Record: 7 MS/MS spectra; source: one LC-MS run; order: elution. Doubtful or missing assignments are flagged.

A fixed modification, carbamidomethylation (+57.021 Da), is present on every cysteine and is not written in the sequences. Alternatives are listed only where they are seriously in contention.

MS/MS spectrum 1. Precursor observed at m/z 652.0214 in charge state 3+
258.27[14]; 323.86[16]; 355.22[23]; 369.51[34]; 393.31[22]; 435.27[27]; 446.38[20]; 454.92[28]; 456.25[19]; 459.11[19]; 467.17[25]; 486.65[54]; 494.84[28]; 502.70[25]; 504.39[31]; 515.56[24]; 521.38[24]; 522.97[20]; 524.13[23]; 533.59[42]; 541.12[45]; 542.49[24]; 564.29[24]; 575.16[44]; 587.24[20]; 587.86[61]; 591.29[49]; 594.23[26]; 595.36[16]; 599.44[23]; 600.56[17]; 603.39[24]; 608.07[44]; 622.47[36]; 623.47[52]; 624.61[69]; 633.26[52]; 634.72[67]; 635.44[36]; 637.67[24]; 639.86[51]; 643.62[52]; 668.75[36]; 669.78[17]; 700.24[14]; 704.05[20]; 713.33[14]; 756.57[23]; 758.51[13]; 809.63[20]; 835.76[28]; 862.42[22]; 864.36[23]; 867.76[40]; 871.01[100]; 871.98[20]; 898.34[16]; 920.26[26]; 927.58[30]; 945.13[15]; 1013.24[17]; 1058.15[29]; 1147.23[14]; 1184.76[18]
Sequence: none found

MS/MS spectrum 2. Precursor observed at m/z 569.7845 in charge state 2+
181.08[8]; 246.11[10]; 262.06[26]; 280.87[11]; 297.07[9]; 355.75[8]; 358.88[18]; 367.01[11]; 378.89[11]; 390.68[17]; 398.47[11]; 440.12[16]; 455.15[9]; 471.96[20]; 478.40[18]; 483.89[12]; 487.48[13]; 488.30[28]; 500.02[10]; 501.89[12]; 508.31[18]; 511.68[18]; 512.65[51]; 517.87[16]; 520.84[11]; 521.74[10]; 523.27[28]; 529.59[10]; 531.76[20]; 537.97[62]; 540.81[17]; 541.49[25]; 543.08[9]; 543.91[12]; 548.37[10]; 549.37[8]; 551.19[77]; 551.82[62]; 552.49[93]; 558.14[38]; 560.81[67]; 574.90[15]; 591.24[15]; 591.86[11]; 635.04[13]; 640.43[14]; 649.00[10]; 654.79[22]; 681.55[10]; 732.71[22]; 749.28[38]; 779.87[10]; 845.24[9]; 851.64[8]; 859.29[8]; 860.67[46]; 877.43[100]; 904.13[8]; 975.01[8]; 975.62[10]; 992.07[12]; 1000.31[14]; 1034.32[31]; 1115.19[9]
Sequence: NM[Oxidation]QNFDLLK (90%)
Ions assigned: 262.06 b_2; 488.30 y_4; 512.65 y_8 2+; 560.81 p-H2O 2+; 749.28 y_6; 859.29 y_7-H2O; 877.43 y_7

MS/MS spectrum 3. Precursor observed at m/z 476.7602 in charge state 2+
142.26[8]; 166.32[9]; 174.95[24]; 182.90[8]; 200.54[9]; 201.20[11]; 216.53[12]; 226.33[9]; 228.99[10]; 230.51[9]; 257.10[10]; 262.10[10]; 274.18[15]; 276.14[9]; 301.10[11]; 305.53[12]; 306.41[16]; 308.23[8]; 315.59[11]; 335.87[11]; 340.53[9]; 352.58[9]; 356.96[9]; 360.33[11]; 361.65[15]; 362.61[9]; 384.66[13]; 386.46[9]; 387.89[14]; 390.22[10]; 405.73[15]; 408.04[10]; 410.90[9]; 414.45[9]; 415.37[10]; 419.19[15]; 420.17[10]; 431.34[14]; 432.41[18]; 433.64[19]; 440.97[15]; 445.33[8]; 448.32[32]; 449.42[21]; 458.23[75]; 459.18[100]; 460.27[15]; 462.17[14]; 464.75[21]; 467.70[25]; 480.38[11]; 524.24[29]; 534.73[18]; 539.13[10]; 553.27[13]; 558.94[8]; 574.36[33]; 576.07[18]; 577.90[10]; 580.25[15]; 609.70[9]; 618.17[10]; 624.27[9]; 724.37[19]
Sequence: DISIFTTR (75%)
Ions assigned: 174.95 y_1; 228.99 b_2; 276.14 y_2; 467.70 p-H2O 2+; 524.24 y_4; 576.07 b_5; 724.37 y_6

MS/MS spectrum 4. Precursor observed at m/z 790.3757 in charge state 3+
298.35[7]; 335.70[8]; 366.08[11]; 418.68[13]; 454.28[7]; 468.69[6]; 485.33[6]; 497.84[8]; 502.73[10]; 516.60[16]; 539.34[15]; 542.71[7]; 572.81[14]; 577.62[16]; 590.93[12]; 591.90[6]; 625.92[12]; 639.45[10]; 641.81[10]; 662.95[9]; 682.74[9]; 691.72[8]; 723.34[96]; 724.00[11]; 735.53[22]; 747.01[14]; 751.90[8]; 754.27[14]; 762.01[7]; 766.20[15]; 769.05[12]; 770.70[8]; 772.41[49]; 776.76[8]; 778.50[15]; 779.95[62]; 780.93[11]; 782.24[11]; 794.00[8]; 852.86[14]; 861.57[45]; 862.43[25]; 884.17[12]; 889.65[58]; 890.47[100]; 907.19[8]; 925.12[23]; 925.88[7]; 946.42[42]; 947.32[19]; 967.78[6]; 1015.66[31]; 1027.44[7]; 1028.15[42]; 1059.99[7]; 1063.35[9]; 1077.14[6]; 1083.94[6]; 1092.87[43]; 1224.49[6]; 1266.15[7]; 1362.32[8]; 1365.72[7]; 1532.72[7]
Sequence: ANEYLGYIYQNDGTVIHGDAR (99%)
Ions assigned: 577.62 y_11 2+; 641.81 y_12 2+; 779.95 y_14 2+; 861.57 y_15 2+; 889.65 y_16 2+; 946.42 y_17 2+; 1028.15 y_18 2+; 1092.87 y_19 2+

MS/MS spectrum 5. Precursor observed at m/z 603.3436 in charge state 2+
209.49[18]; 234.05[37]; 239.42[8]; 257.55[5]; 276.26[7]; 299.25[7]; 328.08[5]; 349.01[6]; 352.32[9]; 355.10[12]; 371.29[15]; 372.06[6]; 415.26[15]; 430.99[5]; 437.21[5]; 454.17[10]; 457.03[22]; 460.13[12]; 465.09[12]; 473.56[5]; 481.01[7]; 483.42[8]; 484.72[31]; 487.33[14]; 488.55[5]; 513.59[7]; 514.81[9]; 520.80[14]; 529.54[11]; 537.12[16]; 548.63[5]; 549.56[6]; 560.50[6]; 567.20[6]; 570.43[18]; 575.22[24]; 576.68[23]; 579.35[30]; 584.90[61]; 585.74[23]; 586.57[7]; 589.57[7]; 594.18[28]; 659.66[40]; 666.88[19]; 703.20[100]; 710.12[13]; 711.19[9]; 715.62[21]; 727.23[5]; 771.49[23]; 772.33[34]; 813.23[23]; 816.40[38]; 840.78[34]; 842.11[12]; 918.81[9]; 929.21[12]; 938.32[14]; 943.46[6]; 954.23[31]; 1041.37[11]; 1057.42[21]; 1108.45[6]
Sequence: EFIIQDLLSK (80%)
Ions assigned: 234.05 y_2; 352.32 y_6 2+; 460.13 y_4; 575.22 y_5; 594.18 p-H2O 2+; 703.20 y_6; 816.40 y_7; 1041.37 b_9-H2O

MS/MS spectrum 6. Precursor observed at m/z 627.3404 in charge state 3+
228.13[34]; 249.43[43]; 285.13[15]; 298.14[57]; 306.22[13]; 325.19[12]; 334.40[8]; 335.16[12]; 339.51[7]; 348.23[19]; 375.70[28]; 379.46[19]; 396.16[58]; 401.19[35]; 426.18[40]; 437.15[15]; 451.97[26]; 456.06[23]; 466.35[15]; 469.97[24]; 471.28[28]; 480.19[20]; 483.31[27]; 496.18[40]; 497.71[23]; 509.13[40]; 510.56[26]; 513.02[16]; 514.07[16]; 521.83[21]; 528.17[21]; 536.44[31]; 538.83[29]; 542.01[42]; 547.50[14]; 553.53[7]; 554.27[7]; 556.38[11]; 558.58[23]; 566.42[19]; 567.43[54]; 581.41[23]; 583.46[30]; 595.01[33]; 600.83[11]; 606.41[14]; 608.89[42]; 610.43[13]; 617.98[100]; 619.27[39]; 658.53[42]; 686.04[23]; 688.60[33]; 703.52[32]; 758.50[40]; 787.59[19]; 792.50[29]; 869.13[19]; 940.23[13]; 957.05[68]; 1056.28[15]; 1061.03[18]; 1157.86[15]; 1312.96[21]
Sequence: unassigned

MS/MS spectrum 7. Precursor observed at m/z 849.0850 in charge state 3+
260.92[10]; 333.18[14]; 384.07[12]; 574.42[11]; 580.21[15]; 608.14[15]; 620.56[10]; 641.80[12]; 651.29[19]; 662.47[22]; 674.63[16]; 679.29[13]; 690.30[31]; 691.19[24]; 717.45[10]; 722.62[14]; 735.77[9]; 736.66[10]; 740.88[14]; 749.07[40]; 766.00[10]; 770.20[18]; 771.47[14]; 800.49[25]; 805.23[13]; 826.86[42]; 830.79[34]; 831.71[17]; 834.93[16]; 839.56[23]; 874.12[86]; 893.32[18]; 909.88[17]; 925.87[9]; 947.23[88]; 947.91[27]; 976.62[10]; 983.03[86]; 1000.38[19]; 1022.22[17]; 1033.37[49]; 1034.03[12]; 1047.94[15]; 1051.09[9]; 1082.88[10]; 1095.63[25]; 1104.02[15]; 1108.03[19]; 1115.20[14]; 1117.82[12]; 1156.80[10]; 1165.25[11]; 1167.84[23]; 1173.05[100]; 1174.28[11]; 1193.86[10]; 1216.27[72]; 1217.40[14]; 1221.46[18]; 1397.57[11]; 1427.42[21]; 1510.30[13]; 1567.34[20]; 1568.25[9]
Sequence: none found

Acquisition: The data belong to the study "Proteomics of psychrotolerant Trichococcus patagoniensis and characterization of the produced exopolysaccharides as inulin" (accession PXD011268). The sample was prepared from Trichococcus patagoniensis. Sample details: strain: DSM 18806T; material: cells; treatment: growth at 30 °C; extract: French press lysate, in-gel tryptic digest; fraction: gel slice c. The protease used was trypsin. Measured on LTQ Orbitrap (CID). Fragments were measured at unit resolution, so match them within 0.5 m/z.